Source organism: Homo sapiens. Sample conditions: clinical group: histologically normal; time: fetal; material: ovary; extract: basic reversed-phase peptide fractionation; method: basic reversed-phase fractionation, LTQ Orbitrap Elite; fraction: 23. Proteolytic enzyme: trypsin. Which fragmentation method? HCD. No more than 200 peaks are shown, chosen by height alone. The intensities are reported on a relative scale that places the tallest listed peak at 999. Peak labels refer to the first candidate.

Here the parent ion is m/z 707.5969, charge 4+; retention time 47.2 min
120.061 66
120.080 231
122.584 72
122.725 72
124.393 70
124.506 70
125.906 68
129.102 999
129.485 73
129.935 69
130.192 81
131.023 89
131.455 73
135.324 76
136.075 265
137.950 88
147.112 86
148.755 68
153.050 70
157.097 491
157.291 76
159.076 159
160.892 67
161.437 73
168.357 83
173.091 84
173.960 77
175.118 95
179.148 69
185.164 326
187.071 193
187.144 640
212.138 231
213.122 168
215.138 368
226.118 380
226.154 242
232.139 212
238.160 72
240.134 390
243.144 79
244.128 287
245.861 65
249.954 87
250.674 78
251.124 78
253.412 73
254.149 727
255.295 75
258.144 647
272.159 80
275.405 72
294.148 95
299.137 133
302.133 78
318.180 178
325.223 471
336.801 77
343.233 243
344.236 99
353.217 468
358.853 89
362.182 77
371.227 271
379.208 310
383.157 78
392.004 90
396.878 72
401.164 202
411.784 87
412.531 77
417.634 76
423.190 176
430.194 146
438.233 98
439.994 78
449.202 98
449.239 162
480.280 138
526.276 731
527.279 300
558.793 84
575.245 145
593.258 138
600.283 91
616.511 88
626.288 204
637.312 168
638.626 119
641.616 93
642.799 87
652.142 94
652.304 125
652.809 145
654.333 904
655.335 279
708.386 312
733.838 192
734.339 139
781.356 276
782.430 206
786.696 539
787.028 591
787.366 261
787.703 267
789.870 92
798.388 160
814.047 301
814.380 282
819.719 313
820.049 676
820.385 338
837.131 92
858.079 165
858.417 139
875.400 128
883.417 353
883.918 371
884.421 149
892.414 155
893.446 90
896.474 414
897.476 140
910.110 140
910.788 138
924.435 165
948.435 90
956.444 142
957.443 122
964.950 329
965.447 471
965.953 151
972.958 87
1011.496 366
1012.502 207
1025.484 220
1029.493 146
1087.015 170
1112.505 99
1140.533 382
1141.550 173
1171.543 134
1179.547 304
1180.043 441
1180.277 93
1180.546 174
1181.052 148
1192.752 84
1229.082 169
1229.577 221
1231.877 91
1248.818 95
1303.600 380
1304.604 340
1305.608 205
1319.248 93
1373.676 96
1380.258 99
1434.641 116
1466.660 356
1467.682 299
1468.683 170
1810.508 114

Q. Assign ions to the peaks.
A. 175.118 = y1 +R | 232.139 = y2 +G | 379.208 = y3 +F | 526.276 = y4 +F | 654.333 = y5 +Q | 782.430 = y6 +K | 896.474 = y7 +N | 1011.496 = y8 +D | 1140.533 = y9 +E | 1303.600 = y10 +Y | 652.304 = y10++ | 1466.660 = y11 +Y | 733.838 = y11++ | 883.417 = y14++ +GNK | 964.950 = y15++ +Y | 1179.547 = y19++ | 786.696 = y19+++ | 1229.082 = y20++ +V | 819.719 = y20+++ | 910.110 = y23+++ +GTL | 157.097 = b2 +VG | 258.144 = b3 +T | 371.227 = b4 +L | 362.182 = y3-NH3 | 637.312 = y5-NH3 | 956.444 = y15-NH3++ | 240.134 = b3-H2O | 353.217 = b4-H2O | 129.102 = a2 | 343.233 = a4 | 159.076 = int. GT | 187.071 = int. GE | 187.144 = int. TL-CO | 215.138 = int. TL | 243.144 = int. NK | 244.128 = int. DK | 254.149 = int. GTL-H2O | 272.159 = int. GTL | 401.164 = int. VGED | 430.194 = int. GEDK | 120.080 = F immonium | 136.075 = Y immonium | 344.236 = a4 isotope | 527.279 = y4 isotope | 652.809 = y10++ isotope | 655.335 = y5 isotope | 734.339 = y11++ isotope | 787.028 = y19+++ isotope | 787.366 = y19+++ 2nd isotope | 787.703 = y19+++ 3rd isotope | 820.049 = y20+++ isotope | 820.385 = y20+++ 2nd isotope | 883.918 = y14++ isotope | 884.421 = y14++ 2nd isotope | 897.476 = y7 isotope | 965.447 = y15++ isotope | 965.953 = y15++ 2nd isotope | 1012.502 = y8 isotope | 1180.043 = y19++ isotope | 1180.546 = y19++ 2nd isotope | 1181.052 = y19++ 3rd isotope | 1229.577 = y20++ isotope | 1304.604 = y10 isotope | 1305.608 = y10 2nd isotope

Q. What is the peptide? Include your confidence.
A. VGTLVGEDKYGNKYYEDNKQFFGR
Posterior probability: 99%

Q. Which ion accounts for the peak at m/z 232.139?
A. The ion observed at m/z 232.139 is y2. It represents the last 2 residues (GR), charge 1+.